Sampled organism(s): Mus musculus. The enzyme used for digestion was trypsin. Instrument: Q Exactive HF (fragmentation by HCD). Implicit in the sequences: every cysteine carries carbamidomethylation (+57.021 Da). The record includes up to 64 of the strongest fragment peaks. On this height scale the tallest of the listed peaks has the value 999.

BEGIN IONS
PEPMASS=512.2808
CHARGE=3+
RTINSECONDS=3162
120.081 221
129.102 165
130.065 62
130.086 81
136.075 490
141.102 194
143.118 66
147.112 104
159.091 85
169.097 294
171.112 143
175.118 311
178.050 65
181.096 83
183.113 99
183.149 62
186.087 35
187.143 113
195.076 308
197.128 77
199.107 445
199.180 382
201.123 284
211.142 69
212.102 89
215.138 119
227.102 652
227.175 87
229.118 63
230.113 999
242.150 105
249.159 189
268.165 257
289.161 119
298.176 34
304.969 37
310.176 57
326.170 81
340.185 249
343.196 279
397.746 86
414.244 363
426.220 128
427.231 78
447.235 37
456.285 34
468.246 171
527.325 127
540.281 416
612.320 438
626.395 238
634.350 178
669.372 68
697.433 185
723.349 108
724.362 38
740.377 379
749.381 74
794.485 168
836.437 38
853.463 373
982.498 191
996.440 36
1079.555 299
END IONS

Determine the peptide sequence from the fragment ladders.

Precursor record: m/z 512.2808 | charge 3+ | neutral mass 1533.821 Da.

y ladder, starting at 19.018 for water plus a proton, read from the C-terminus:
y1 175.118: +156.100 = R
y2 289.161: +114.043 = N
y3 426.220: +137.059 = H
y5 612.320: +186.100 = a gap that fits S + V (order open)
y6 740.377: +128.057 = Q
y7 853.463: +113.086 = L/I
y8 982.498: +129.035 = E
y9 1079.555: +97.057 = P
Subtracting the last y ion from MH+: 455.27 = a gap (residues unknown)

From a start of one proton (1.007), the b ions read from the N-terminal end:
b2 230.113: +229.106 = a gap that fits Q + T (order open)
b3 343.196: +113.083 = L/I

Between the cleavages of b 343.196 and y 1079.555, by the precursor mass: 113.08 = L/I

Putting the steps together: [229.106]LLPELQ[186.100]HNR. This is not a full sequence. I and L are not distinguished.

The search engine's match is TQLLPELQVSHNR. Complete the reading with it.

The gap of 229.106 is TQ, calculated 229.106.
The gap of 186.100 is VS, calculated 186.100.
Total: 1533.826 Da calculated, 1533.821 Da from the precursor.

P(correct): 0.99
Annotated peaks:
m/z 230.113: b2+
m/z 612.320: y5+
m/z 540.281: y9++
m/z 740.377: y6+
m/z 853.463: y7+
m/z 175.118: y1+
m/z 1079.555: y9+
m/z 343.196: b3+
m/z 340.185: LPE internal
m/z 982.498: y8+
m/z 468.246: PELQ internal
m/z 426.220: y3+
m/z 289.161: y2+
m/z 723.349: y6-NH3+
m/z 212.102: b2-H2O+
m/z 326.170: b3-NH3+
m/z 427.231: y7++
m/z 836.437: y7-NH3+
Probably mixed in: DIPAVLPAAR/2 at m/z 511.80, with b2+ 229.118, y4+ 414.244, y5+ 527.325, y6+ 626.395, y7+ 697.433, y8+ 794.485